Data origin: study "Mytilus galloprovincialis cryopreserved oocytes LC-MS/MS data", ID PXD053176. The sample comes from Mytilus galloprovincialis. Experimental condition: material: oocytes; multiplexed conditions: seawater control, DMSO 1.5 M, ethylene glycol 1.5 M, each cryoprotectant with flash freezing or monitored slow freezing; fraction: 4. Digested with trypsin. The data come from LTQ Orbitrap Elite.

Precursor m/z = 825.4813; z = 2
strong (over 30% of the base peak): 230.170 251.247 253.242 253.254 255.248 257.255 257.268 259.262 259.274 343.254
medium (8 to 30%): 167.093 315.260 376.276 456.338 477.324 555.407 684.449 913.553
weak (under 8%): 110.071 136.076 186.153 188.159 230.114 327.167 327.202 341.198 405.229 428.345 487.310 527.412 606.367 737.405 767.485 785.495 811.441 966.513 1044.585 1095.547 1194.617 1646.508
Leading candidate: [+229.1629]-IIVETQMETK[+229.1629]
Est. probability: 99%
PTMs: a TMT 6/10/11-plex tag on the N-terminus and a TMT 6/10/11-plex tag on K10 | Formula: C67[13C]8H130N14[15N]2O22S | Theoretical neutral mass: 1648.9475 Da | Precursor error: +0.3 ppm | Bonds covered: 9 of 9 | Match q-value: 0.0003 | Protein: Vitellogenin domain-containing protein (MGAL_10B060088, A0A8B6F476) | Protein's organism: Mytilus galloprovincialis | Observed mass: 1648.948 Da | Residues the ladder does not order: none
Annotated peaks:
y1	376.276
y2	477.324
y3	606.367
y4	737.405
y6	966.513
y7	1095.547
y8	1194.617
b1	343.254
b2	456.338
b3	555.407
b4	684.449
b5	785.495
b6	913.553
b7	1044.585
b5-H2O	767.485
a1	315.260
a2	428.345
a3	527.412
whole tag	230.170